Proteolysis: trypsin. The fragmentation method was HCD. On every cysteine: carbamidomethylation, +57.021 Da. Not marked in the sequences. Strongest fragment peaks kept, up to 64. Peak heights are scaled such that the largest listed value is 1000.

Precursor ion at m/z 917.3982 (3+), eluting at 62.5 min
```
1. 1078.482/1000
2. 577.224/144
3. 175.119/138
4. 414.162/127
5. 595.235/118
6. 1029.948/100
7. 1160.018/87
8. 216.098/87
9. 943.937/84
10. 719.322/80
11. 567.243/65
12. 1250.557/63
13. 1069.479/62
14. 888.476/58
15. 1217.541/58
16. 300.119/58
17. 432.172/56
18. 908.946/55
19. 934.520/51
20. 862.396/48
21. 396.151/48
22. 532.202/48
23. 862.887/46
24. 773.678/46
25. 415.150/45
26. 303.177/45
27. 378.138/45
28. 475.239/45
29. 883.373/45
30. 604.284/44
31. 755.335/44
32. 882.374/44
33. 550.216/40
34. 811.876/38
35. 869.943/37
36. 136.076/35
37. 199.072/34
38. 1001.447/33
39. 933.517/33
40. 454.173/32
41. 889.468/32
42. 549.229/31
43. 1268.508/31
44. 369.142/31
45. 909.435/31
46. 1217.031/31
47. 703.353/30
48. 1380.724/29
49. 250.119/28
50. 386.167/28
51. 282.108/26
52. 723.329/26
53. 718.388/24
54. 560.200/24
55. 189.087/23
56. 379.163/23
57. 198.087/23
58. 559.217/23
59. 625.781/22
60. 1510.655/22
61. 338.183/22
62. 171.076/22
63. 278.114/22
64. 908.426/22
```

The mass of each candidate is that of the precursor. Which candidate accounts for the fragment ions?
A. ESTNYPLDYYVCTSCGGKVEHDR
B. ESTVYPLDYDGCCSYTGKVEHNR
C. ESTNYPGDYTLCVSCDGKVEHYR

(C)
Count of matched b and y ions: 7 for A, 3 for B and 19 for C.

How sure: 99%
Peaks accounted for: y1 (175.119); y2 (338.183); y3 (475.239); y4 (604.284); y5 (703.353); y7 (888.476); y10 (1250.557); y10++ (625.781); y12++ (755.335); y13++ (811.876); y14++ (862.396); y15++ (943.937); y16++ (1001.447); y17++ (1029.948); y18++ (1078.482); y19++ (1160.018); y20++ (1217.031); b4 (432.172); b5 (595.235); y18-H2O++ (1069.479); b2-H2O (199.072); b3-H2O (300.119); b4-H2O (414.162); b4-NH3 (415.150); b5-H2O (577.224); a2 (189.087); a5 (567.243); internal-TN-H2O (198.087); internal-TN (216.098); internal-NY-CO (250.119); internal-NY (278.114); internal-TNY (379.163); imm(Y) (136.076); y20++ 13C (1217.541)